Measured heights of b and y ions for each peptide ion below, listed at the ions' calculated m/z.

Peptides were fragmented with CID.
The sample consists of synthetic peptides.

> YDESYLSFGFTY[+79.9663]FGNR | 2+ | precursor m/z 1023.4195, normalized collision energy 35
- 346.18 6% [y3]
- 408.14 4% [b3]
- 493.25 21% [y4]
- 495.17 5% [b4]
- 521.21 2% [y8(2+)]
- 594.75 2% [y9(2+)]
- 638.26 3% [y10(2+)]
- 658.24 5% [b5]
- 694.81 1% [y11(2+)]
- 736.28 24% [y5]
- 771.32 14% [b6]
- 776.34 4% [y12(2+)]
- 819.85 3% [y13(2+)]
- 837.33 30% [y6]
- 858.35 13% [b7]
- 884.37 7% [y14(2+)]
- 941.89 12% [y15(2+)]
- 984.40 28% [y7]
- 1005.42 90% [b8]
- 1041.42 87% [y8]
- 1062.44 7% [b9]
- 1188.49 48% [y9]
- 1209.51 10% [b10]
- 1275.52 100% [y10]
- 1310.56 7% [b11]
- 1388.60 38% [y11]
- 1551.67 8% [y12]
- 1553.59 8% [b12]
- 1638.70 4% [y13]
- 1700.66 6% [b13]
- 1757.68 2% [b14]
- 1871.72 3% [b15]

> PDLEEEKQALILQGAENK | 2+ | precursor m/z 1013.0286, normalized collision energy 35
- 326.17 4% [b3]
- 390.20 4% [y3]
- 455.21 10% [b4]
- 461.24 5% [y4]
- 518.26 33% [y5]
- 520.75 2% [b9(2+)]
- 584.26 12% [b5]
- 592.84 1% [y11(2+)]
- 646.32 19% [y6]
- 656.88 1% [y12(2+)]
- 713.30 22% [b6]
- 721.40 3% [y13(2+)]
- 754.40 1% [b13(2+)]
- 759.40 100% [y7]
- 782.91 1% [b14(2+)]
- 785.93 4% [y14(2+)]
- 818.43 1% [b15(2+)]
- 841.39 30% [b7]
- 850.45 6% [y15(2+)]
- 872.48 58% [y8]
- 882.95 5% [b16(2+)]
- 906.99 62% [y16(2+)]
- 939.98 5% [b17(2+)]
- 964.50 8% [y17(2+)]
- 969.45 20% [b8]
- 985.57 39% [y9]
- 1040.49 25% [b9]
- 1056.60 52% [y10]
- 1153.57 52% [b10]
- 1184.66 49% [y11]
- 1266.66 93% [b11]
- 1312.76 33% [y12]
- 1379.74 40% [b12]
- 1441.80 20% [y13]
- 1507.80 30% [b13]
- 1564.82 4% [b14]
- 1570.84 14% [y14]
- 1635.86 7% [b15]
- 1699.89 2% [y15]
- 1764.90 11% [b16]

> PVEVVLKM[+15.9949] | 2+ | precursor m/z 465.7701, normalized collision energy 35
- 166.05 15% [y1]
- 197.13 36% [b2]
- 294.15 16% [y2]
- 326.17 30% [b3]
- 383.25 2% [b7(2+)]
- 407.23 24% [y3]
- 417.24 1% [y7(2+)]
- 425.24 25% [b4]
- 506.30 32% [y4]
- 524.31 18% [b5]
- 605.37 34% [y5]
- 637.39 21% [b6]
- 734.41 100% [y6]
- 765.49 17% [b7]
- 833.48 10% [y7]

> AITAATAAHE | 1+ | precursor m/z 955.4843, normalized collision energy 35
- 285.12 8% [y2]
- 356.16 10% [y3]
- 357.21 2% [b4]
- 427.19 10% [y4]
- 428.25 3% [b5]
- 528.24 17% [y5]
- 529.30 5% [b6]
- 599.28 13% [y6]
- 600.34 14% [b7]
- 670.32 10% [y7]
- 671.37 27% [b8]
- 771.36 16% [y8]
- 808.43 100% [b9]
- 884.45 1% [y9]

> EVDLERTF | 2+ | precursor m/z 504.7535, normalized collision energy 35
- 166.09 47% [y1]
- 229.12 11% [b2]
- 267.13 37% [y2]
- 333.18 5% [y5(2+)]
- 344.15 8% [b3]
- 371.69 8% [b6(2+)]
- 390.70 43% [y6(2+)]
- 422.21 67% [b7(2+)]
- 423.24 100% [y3]
- 440.23 17% [y7(2+)]
- 457.23 8% [b4]
- 552.28 92% [y4]
- 586.27 6% [b5]
- 665.36 20% [y5]
- 742.37 13% [b6]
- 780.39 35% [y6]
- 843.42 45% [b7]
- 879.46 1% [y7]

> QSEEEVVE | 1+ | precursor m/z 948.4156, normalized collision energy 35
- 474.18 3% [b4]
- 475.24 1% [y4]
- 603.23 10% [b5]
- 702.29 38% [b6]
- 801.36 100% [b7]
- 820.36 3% [y7]

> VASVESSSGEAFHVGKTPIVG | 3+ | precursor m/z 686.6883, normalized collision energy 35
- 258.14 3% [b3]
- 357.21 2% [b4]
- 385.24 3% [y4]
- 454.27 4% [y9(2+)]
- 486.29 5% [y5]
- 527.81 3% [y10(2+)]
- 563.32 6% [y11(2+)]
- 573.29 3% [b6]
- 614.39 4% [y6]
- 627.85 4% [y12(2+)]
- 644.79 4% [b13(2+)]
- 656.36 24% [y13(2+)]
- 660.32 6% [b7]
- 671.41 8% [y7]
- 699.87 20% [y14(2+)]
- 743.39 24% [y15(2+)]
- 747.35 1% [b8]
- 770.48 4% [y8]
- 786.89 65% [b16(2+)]
- 804.37 3% [b9]
- 837.41 2% [b17(2+)]
- 851.43 100% [y17(2+)]
- 885.94 1% [b18(2+)]
- 900.96 21% [y18(2+)]
- 907.54 4% [y9]
- 933.42 3% [b10]
- 942.48 9% [b19(2+)]
- 944.48 82% [y19(2+)]
- 979.99 9% [y20(2+)]
- 1004.45 2% [b11]
- 1151.52 1% [b12]